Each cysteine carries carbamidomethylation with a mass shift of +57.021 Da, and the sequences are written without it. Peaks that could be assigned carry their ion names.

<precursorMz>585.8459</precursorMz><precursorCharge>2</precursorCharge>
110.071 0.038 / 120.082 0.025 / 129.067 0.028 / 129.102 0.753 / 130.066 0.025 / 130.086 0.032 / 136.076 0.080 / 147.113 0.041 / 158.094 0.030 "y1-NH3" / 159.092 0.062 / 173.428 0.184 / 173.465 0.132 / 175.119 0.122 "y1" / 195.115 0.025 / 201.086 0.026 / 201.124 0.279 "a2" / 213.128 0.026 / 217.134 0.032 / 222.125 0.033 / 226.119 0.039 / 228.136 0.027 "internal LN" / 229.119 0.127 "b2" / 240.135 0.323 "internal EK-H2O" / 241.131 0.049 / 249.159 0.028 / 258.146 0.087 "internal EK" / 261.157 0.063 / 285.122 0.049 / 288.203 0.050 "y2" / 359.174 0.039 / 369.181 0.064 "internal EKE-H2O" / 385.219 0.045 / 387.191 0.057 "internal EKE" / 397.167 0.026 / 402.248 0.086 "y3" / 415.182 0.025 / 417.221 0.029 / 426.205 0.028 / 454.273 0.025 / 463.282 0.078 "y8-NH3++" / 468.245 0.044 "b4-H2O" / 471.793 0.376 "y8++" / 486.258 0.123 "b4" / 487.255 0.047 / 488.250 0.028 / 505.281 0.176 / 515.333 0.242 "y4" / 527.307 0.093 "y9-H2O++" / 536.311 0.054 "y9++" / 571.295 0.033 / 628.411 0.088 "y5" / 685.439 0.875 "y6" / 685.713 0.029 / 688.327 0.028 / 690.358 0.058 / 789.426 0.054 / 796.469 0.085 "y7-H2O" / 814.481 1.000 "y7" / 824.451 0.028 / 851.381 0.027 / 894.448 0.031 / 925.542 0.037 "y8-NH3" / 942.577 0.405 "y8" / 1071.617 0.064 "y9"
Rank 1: VEKEGILNIR
How sure: very high
Other contenders: none close
Mods: none; Mass error: +0.4 ppm; Intensity explained: 66%; Bond coverage: 9 of 9; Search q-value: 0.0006; Taxon: Fusobacterium nucleatum; Precursor neutral mass: 1169.677 Da; Residues the ladder does not order: none

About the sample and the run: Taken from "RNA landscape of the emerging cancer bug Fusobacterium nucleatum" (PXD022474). The analysed material came from Fusobacterium nucleatum subsp. nucleatum ATCC 23726. Conditions of this sample: strain: ATCC 23726. The protease used was trypsin. Setup: Orbitrap Fusion, HCD.